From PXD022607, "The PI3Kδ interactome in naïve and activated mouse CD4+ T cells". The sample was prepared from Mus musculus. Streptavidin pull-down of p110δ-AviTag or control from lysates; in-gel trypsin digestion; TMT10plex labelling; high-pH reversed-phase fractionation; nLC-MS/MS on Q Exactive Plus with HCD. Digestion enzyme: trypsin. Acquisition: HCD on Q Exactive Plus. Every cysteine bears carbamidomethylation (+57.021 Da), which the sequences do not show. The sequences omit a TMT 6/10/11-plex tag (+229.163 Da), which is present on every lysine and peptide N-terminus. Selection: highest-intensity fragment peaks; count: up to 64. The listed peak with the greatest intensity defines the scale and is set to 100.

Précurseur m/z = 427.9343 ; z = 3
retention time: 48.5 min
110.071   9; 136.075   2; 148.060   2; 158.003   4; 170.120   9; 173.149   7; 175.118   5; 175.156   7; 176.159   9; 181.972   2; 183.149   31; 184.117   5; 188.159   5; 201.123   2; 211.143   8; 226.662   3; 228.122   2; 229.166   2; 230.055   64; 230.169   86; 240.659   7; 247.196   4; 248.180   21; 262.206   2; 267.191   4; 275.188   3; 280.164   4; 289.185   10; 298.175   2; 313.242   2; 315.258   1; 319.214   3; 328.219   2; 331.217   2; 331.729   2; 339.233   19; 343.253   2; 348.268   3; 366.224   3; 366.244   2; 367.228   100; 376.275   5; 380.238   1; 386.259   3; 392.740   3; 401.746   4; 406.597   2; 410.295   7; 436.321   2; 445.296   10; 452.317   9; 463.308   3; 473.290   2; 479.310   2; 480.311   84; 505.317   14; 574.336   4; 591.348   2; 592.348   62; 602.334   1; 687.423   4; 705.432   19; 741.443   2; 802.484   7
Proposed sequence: HLPLSKE
Posterior probability: 99%
Molecular formula: C53[13C]8H102N12[15N]2O15; Precursor mass error: -3.7 ppm; Intensity explained: 71%; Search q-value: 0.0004; From protein: Ribosomal RNA processing protein 36 homolog (Rrp36, Q3UFY0); Position in protein: 238-244; Species: Mus musculus; Observed mass: 1280.781 Da; Order taken from the database: none
Peaks accounted for: 148.060 y1+ +E | 505.317 y2+ +K | 592.348 y3+ +S | 705.432 y4+ +L | 802.484 y5+ +P | 401.746 y5++ | 367.228 b1+ +H | 184.117 b1++ | 480.311 b2+ +L | 240.659 b2++ | 289.185 b3++ +P | 574.336 y3-H2O+ | 687.423 y4-H2O+ | 392.740 y5-H2O++ | 380.238 b5-H2O++ | 339.233 a1+ | 452.317 a2+ | 183.149 int. LP-CO | 201.123 int. LS | 211.143 int. LP | 280.164 int. PLS-H2O | 298.175 int. PLS | 445.296 int. SK | 110.071 immonium H | 230.169 intact tag